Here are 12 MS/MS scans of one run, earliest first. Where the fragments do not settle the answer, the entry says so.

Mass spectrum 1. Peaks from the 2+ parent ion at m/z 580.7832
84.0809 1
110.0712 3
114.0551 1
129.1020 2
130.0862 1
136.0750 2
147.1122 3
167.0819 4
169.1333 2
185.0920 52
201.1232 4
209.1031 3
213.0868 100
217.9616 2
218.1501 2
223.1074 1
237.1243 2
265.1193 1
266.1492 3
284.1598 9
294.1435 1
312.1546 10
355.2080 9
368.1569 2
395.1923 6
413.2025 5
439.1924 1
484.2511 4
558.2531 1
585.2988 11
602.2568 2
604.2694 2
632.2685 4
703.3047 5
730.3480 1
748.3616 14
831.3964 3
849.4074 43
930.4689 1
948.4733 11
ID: [Delta:H(2)C(2)]-DAVTYTEHAK
How sure: 85%
Mass error: +0.8 ppm
Backbone bonds with an ion: 8 of 9
Taxon: Homo sapiens
Residues the ladder does not order: D1-A2
Annotated peaks:
y1: 147.11
y2: 218.15
y3: 355.21
y4: 484.25
y5: 585.30
y6: 748.36
y7: 849.41
y8: 948.47
b2: 213.09
b3: 312.15
b4: 413.20
y1-H2O: 129.10
y1-NH3: 130.09
y2-NH3: 201.12
y6-H2O: 730.35
y7-H2O: 831.40
y8-H2O: 930.47
b3-H2O: 294.14
b4-H2O: 395.19
b5-H2O: 558.25
a1: 114.06
a2: 185.09
a3: 284.16
int HA: 209.10
int TY-CO: 237.12
int TY: 265.12
int TEH: 368.16
int TEHA: 439.19
K-NH3 immonium: 84.08
H immonium: 110.07
Y immonium: 136.08

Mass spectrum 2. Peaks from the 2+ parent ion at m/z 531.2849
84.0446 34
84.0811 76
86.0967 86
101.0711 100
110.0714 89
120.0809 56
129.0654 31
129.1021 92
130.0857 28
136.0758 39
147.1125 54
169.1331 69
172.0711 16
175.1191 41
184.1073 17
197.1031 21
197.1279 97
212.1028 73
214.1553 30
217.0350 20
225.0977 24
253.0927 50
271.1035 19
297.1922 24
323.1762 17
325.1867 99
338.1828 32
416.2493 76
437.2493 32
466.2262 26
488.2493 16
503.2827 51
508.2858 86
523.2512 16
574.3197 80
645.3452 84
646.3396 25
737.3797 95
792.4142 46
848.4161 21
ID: [Delta:H(2)C(2)]-LGQYASPTAK
How sure: 90%
Mass error: -0.1 ppm
Backbone bonds with an ion: 6 of 9
Residues the ladder does not order: L1-G2, P7-A9
Annotated peaks:
y1: 147.11
y4: 416.25
y5: 503.28
y6: 574.32
y7: 737.38
b2: 197.13
b3: 325.19
b4: 488.25
y1-H2O: 129.10
y1-NH3: 130.09
y8-NH3: 848.42
a2: 169.13
a3: 297.19
Q-NH3 immonium: 84.04
K-NH3 immonium: 84.08
L/I immonium: 86.10
Q immonium: 101.07
Y immonium: 136.08

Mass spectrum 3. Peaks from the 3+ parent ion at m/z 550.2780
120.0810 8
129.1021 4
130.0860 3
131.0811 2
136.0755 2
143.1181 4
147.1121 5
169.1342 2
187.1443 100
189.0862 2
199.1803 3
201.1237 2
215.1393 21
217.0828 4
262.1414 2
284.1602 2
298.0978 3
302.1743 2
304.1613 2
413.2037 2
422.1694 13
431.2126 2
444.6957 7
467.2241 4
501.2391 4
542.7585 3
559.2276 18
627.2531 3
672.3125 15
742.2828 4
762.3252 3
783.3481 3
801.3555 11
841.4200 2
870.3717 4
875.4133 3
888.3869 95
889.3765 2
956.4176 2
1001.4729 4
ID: VTELENDSLTNGDLK with an M+1 precursor
How sure: 50%
Annotated peaks:
y1: 147.11
b2: 201.12
b7: 801.36
b8: 888.39
b9: 1001.47
y1-H2O: 129.10
y1-NH3: 130.09
b7-H2O: 783.35
b8-H2O: 870.37
a3: 302.17

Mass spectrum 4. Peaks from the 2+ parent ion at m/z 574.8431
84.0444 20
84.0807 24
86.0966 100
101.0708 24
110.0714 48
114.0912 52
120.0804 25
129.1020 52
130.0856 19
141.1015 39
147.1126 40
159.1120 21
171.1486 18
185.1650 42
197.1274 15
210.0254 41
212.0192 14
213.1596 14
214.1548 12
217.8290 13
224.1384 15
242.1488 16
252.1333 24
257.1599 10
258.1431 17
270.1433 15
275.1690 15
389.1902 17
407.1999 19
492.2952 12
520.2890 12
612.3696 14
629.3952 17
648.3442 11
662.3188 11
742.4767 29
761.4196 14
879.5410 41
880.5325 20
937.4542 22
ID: [Acetyl]-VQHIQLLQK
How sure: 80%
Annotated peaks:
y1: 147.11
y2: 275.17
y5: 629.40
y6: 742.48
y7: 879.54
b2: 270.14
b3: 407.20
b4: 520.29
b5: 648.34
b6: 761.42
y1-H2O: 129.10
y1-NH3: 130.09
y2-H2O: 257.16
y2-NH3: 258.14
y5-NH3: 612.37
b2-H2O: 252.13
b3-H2O: 389.19
a1: 114.09
a2: 242.15
Q-NH3 immonium: 84.04
K-NH3 immonium: 84.08
L/I immonium: 86.10
Q immonium: 101.07
H immonium: 110.07

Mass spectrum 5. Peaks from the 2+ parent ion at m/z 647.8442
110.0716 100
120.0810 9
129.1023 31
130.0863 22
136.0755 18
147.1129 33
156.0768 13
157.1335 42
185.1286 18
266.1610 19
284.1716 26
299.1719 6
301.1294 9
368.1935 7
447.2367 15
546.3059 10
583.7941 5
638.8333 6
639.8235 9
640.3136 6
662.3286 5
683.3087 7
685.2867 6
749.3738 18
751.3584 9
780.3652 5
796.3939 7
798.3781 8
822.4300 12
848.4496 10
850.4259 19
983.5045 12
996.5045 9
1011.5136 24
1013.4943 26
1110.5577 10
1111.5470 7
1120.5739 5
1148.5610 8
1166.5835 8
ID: ALNSIIDVYHK with a sodium ion in place of a proton (+21.982 Da) (unlocalised)
How sure: 90%
Taxon: Homo sapiens
Annotated peaks:
y1: 147.11
y2: 284.17
y3: 447.24
y4: 546.31
y5: 683.31
y6: 796.39
y8: 996.50
y9: 1110.56
b2: 185.13
b3: 299.17
b7: 749.37
b8: 848.45
b9: 1011.51
b10: 1148.56
y1-H2O: 129.10
y1-NH3: 130.09
y2-H2O: 266.16
b4-H2O: 368.19
a2: 157.13
a10: 1120.57
parent-H2O++: 638.83
int YH: 301.13
H immonium: 110.07
Y immonium: 136.08

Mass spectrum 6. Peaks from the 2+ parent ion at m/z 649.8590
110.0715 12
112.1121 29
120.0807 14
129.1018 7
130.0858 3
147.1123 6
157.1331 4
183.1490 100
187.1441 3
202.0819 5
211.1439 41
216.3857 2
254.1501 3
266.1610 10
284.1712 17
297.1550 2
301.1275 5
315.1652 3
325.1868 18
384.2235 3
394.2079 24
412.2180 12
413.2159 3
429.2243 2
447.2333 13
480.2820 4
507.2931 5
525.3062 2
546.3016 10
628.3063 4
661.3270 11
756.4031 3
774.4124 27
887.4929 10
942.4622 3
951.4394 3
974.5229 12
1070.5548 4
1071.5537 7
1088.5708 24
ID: [Delta:H(2)C(2)]-ALNSIIDVYHK
How sure: 85%
Mass error: +0.3 ppm
Backbone bonds with an ion: 9 of 10
Taxon: Homo sapiens
Residues the ladder does not order: A1-L2
Annotated peaks:
y1: 147.11
y2: 284.17
y3: 447.23
y4: 546.30
y5: 661.33
y6: 774.41
y7: 887.49
y8: 974.52
y9: 1088.57
b2: 211.14
b3: 325.19
b4: 412.22
b5: 525.31
y1-H2O: 129.10
y1-NH3: 130.09
y2-H2O: 266.16
y3-H2O: 429.22
y6-H2O: 756.40
y9-H2O: 1070.55
y9-NH3: 1071.55
b4-H2O: 394.21
b5-H2O: 507.29
a2: 183.15
a4: 384.22
int NS: 202.08
int LNS-H2O: 297.16
int YH: 301.13
int LNS: 315.17
H immonium: 110.07

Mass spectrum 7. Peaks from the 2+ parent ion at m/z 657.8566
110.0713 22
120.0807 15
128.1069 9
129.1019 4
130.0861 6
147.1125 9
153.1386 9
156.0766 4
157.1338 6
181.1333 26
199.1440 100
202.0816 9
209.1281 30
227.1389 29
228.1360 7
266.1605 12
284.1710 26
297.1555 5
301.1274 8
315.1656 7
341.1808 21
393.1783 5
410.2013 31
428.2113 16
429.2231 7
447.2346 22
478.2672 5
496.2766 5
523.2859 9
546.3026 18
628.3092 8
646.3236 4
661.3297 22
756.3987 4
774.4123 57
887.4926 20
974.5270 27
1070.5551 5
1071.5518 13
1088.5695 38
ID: [Acetyl]-ALNSIIDVYHK
How sure: 85%
Mass error: +0.5 ppm
Backbone bonds with an ion: 9 of 10
Taxon: Homo sapiens
Residues the ladder does not order: A1-L2
Annotated peaks:
y1: 147.11
y2: 284.17
y3: 447.23
y4: 546.30
y5: 661.33
y6: 774.41
y7: 887.49
y8: 974.53
y9: 1088.57
b2: 227.14
b3: 341.18
b4: 428.21
y1-H2O: 129.10
y1-NH3: 130.09
y2-H2O: 266.16
y3-H2O: 429.22
y6-H2O: 756.40
y9-H2O: 1070.56
y9-NH3: 1071.55
b2-H2O: 209.13
b4-H2O: 410.20
b5-H2O: 523.29
a2: 199.14
int NS: 202.08
int LN: 228.14
int LNS-H2O: 297.16
int YH: 301.13
int LNS: 315.17
H immonium: 110.07

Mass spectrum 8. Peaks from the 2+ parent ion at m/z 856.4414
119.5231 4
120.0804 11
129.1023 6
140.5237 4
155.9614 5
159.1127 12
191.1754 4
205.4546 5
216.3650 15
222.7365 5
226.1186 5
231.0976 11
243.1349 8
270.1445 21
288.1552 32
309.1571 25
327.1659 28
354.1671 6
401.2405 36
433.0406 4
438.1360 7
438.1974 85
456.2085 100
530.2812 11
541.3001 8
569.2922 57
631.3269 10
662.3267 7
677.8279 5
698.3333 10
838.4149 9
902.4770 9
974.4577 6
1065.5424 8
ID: KWNTTLYEGTWRR with an M+1 precursor
How sure: 55%
Annotated peaks:
b4: 530.28
b5: 631.33

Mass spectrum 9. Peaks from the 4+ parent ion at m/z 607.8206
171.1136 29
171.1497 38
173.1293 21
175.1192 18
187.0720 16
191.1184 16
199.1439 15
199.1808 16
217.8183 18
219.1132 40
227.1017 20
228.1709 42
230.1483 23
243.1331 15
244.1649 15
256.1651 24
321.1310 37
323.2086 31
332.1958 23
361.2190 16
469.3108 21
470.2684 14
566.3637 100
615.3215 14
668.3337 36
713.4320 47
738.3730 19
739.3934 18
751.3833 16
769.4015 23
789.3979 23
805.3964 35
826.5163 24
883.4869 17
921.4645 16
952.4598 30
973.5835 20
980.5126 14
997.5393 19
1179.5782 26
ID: no confident match

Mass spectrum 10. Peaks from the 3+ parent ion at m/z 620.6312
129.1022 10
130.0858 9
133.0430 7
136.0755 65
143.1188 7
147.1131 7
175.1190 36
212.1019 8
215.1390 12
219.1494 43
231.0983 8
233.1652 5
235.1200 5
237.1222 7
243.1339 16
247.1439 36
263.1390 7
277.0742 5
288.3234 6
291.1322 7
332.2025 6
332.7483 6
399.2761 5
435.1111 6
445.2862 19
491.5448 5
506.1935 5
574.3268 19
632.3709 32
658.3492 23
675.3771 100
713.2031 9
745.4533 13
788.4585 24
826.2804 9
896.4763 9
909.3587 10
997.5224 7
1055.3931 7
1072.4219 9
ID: VFLDC[Carbamidomethyl]C[Carbamidomethyl]NYITELR[Deamidated]R
How sure: 90%
Mass error: +0.6 ppm
Backbone bonds with an ion: 8 of 13
Taxon: Homo sapiens
Residues the ladder does not order: V1-F2, L3-N7
Annotated peaks:
y1: 175.12
y2: 332.20
y3: 445.29
y4: 574.33
y5: 675.38
y6: 788.46
b2: 247.14
b7: 909.36
b8: 1072.42
y5-NH3: 658.35
b8-NH3: 1055.39
a2: 219.15
int IT: 215.14
int TE: 231.10
int EL: 243.13
int C[Carbamidomethyl]C[Carbamidomethyl]N: 435.11
C(cam) immonium: 133.04
Y immonium: 136.08

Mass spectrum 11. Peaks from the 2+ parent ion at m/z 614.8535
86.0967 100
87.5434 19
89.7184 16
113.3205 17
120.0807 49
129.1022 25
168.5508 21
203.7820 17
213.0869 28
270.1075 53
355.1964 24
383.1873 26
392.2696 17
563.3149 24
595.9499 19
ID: [Delta:H(2)C(2)]-ADGLAVIGVLM[Oxidation]K
How sure: 40%
Annotated peaks:
y5: 563.31
b2: 213.09
b3: 270.11
b4: 383.19
y1-H2O: 129.10
a4: 355.20
L/I immonium: 86.10

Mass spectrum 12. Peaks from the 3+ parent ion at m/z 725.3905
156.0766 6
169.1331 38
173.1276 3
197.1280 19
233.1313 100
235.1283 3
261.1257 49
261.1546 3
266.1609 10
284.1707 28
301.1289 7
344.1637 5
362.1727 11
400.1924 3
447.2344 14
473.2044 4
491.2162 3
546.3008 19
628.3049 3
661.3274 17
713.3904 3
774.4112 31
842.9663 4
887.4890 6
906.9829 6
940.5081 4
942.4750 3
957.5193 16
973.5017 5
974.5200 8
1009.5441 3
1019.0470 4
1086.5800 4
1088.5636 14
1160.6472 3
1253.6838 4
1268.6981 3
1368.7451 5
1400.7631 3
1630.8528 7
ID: [Carbamidomethyl]-MLTELEKALNSIIDVYHK
How sure: 40%
Alternative assignments: M[Carbamidomethyl]LTELEKALNSIIDVYHK [20%]; MLTELEK[Carbamidomethyl]ALNSIIDVYHK [5%]; MLTE[Carbamidomethyl]LEKALNSIIDVYHK [5%]
Annotated peaks for the leading candidate:
y2: 284.17
y3: 447.23
y4: 546.30
y5: 661.33
y6: 774.41
y7: 887.49
y8: 974.52
y9: 1088.56
b8: 973.50
b9: 1086.58
b12: 1400.76
y2-H2O: 266.16
y8-NH3: 957.52

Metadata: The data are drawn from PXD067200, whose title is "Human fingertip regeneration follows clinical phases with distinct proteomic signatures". The sample under study is from Homo sapiens. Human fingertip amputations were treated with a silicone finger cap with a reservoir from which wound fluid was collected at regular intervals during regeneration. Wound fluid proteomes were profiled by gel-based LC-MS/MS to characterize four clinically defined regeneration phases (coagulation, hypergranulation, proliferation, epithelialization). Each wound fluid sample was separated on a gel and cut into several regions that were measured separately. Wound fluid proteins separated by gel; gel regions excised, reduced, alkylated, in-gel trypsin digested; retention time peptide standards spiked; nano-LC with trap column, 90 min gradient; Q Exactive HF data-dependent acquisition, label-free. Sample details: material: wound fluid; clinical group: fingertip amputation wound; treatment: silicone finger cap. The sample was digested using trypsin. What were the spectra measured on? Q Exactive HF.